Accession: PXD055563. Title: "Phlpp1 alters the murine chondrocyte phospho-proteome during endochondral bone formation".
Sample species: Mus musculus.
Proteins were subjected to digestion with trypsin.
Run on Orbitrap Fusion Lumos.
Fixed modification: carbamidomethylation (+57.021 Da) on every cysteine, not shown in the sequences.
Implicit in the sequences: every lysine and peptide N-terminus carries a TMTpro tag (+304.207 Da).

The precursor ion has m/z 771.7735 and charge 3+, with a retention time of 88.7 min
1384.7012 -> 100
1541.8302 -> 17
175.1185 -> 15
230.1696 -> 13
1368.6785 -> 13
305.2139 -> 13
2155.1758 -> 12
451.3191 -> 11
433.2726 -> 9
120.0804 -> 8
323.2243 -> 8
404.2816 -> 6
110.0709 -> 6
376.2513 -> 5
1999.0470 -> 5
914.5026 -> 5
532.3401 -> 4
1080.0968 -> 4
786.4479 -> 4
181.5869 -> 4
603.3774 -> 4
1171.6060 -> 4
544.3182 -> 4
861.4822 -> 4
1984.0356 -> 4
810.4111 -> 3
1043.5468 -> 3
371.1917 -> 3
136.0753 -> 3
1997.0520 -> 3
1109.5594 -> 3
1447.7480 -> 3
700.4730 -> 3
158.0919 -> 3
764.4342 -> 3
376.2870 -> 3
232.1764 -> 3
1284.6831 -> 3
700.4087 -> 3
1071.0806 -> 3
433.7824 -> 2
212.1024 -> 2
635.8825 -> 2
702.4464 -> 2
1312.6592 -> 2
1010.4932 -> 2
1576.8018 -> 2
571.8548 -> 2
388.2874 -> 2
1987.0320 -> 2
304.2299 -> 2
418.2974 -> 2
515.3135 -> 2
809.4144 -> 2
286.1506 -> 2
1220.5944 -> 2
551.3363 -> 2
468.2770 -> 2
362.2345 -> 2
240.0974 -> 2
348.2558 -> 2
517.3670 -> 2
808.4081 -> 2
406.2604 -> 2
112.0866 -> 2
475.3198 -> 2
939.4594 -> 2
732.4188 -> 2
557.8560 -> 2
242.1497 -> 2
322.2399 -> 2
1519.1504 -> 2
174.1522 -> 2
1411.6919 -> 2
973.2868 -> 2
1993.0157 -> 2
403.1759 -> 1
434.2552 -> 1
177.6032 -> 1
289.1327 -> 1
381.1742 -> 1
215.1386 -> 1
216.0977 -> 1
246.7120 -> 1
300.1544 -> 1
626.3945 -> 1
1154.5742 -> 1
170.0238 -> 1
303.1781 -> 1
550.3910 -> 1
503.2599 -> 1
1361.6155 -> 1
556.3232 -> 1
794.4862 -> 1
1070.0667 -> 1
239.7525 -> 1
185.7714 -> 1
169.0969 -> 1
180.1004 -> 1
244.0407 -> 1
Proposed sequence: KEYLQEQLEQLQR [99%]
Molecular formula: C90[13C]14H171N23[15N]4O31
Share of listed intensity explained: 19%
Bond coverage: 10 of 12
Protein match: NF-kappa-B essential modulator (Ikbkg, O88522)
Species: Mus musculus
Neutral mass: 2312.299 Da
Ion assignments:
- immonium R-NH3, 112.09
- immonium Y, 136.08
- y1-NH3, 158.09
- y1, 175.12
- y2-NH3, 286.15
- y2, 303.18
- cleaved tag, 305.21
- b2(2+), 433.78
- b3(2+), 515.31
- y4, 544.32
- b4(2+), 571.85
- b5(2+), 635.88
- b6(2+), 700.41
- b7(2+), 764.43
- y6, 786.45
- y7, 914.50
- y8, 1043.55
- y9-NH3, 1154.57
- y9, 1171.61
- y10, 1284.68
- y11, 1447.75
- y12, 1576.80